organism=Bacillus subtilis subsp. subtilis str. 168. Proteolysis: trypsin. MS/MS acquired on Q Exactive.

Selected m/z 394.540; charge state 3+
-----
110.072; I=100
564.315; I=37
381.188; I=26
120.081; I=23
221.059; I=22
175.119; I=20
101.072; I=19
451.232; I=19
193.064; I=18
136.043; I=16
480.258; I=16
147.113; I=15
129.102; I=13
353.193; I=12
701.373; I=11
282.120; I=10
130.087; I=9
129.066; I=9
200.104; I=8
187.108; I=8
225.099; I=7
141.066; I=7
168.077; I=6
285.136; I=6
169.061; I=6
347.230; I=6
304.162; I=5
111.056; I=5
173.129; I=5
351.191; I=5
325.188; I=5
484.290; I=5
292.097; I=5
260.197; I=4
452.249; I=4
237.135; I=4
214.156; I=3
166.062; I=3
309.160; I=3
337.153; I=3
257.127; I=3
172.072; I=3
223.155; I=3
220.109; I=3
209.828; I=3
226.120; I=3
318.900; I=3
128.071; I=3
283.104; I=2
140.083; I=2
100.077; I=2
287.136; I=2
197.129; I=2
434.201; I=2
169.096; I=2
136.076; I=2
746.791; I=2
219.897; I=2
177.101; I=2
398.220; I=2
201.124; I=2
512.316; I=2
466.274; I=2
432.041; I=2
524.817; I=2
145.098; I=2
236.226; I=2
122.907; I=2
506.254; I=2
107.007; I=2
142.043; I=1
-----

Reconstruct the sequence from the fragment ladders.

The precursor ion (m/z 394.540, charge 3+) has a neutral mass of 1180.598 Da.

The y-ion series, read from the C-terminus, with a start of 19.018 (water plus a proton):
y1 175.119: +156.101 = R
y2 304.162: +129.043 = E
y3 451.232: +147.070 = F
y4 564.315: +113.083 = L/I
y5 701.373: +137.058 = H
Remaining mass between the last y ion and MH+: 480.23 = an unassigned stretch

The b series is read from the N-terminus and starts from a proton (1.007):
b? 169.061: +168.054 = an unassigned stretch
b? 283.104: +114.043 = N

Given the precursor mass, the b ion at 283.104 and the y ion at 701.373 break bonds that are 198.14 apart: maybe V + V

These steps get as far as [168.054 Da]N[198.14 Da]HLFER, leaving the gaps open. L is written for L/I.

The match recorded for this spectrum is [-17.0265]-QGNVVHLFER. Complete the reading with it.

[-17.0265]-QG accounts for the 168.054 gap (calc. 168.053).
VV accounts for the 198.14 gap (calc. 198.137).
Its calculated mass is 1180.599 Da, and the precursor gives 1180.598.

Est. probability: 99%
Labelled peaks: {"101.072": "Imm-Q", "110.072": "Imm-H", "120.081": "Imm-F", "141.066": "a2", "169.061": "b2", "172.072": "int GN", "175.119": "y1", "226.120": "y3(2+)", "237.135": "int VH", "283.104": "b3", "287.136": "y2-17", "304.162": "y2", "351.191": "y5(2+)", "398.220": "int HLF", "434.201": "y3-17", "451.232": "y3", "564.315": "y4", "701.373": "y5"}